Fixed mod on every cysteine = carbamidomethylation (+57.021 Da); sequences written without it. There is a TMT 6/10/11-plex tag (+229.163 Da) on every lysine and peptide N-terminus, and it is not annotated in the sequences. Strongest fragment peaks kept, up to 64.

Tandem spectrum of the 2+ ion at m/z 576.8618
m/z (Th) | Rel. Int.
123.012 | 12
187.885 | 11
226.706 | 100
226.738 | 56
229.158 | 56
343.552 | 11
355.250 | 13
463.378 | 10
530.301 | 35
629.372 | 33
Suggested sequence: NWVPVVPL (leaning)
Measured neutral mass: 1151.709 Da
Ion assignments: 229.16 = y2; 530.30 = b2; 629.37 = b3

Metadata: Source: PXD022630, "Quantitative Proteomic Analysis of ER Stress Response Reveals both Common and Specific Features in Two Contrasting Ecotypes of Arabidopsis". The sample derives from Arabidopsis thaliana. Recorded for this sample: material: whole seedlings. The digesting enzyme was trypsin. The instrument in this experiment was Q Exactive; ions were fragmented by HCD.